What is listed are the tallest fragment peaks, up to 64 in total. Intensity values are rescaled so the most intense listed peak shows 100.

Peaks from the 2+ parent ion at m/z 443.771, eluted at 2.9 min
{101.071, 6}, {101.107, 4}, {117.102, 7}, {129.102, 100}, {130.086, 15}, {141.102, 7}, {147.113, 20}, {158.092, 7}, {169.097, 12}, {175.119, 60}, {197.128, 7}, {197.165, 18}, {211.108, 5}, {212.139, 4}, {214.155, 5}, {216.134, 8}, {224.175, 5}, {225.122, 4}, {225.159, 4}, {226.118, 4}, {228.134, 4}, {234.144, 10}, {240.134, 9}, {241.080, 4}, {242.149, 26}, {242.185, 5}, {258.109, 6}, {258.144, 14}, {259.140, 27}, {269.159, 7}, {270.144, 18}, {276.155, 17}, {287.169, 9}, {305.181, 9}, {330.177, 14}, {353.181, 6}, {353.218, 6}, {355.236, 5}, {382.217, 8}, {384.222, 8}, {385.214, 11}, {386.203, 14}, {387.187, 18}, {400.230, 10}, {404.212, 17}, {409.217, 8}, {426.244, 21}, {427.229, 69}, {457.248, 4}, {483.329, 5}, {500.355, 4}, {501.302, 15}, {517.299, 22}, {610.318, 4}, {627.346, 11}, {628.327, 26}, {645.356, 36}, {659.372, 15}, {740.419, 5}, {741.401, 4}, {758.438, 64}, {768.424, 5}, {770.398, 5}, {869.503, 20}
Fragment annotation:
- 147.113: y1
- 276.155: y2
- 404.212: y3
- 517.299: y4
- 645.356: y5
- 758.438: y6
- 242.185: b2
- 483.329: b4
- 740.419: b6
- 129.102: y1-H2O
- 130.086: y1-NH3
- 258.144: y2-H2O
- 386.203: y3-H2O
- 387.187: y3-NH3
- 627.346: y5-H2O
- 628.327: y5-NH3
- 741.401: y6-NH3
- 224.175: b2-H2O
- 225.159: b2-NH3
- 353.218: b3-NH3
- 101.107: a1
- 355.236: int(LQI)
- 101.071: imm(Q)
First choice: KLQIQEK (very likely, 90%); alternatively KLQLQEK (long shot, 10%)
These differ only by I and L, which have the same mass.
Modifications: none
Theoretical neutral mass: 885.5284 Da
Bonds covered: 6 of 6
Measured neutral mass: 885.527 Da
Order taken from the database: none

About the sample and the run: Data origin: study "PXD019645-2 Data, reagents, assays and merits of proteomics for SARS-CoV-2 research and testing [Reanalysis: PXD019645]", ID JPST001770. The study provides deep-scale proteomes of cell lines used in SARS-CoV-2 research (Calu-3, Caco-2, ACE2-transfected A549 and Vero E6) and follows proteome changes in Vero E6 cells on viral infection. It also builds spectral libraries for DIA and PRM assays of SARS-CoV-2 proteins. Digestion: trypsin. The instrument in this experiment was Orbitrap Fusion Lumos.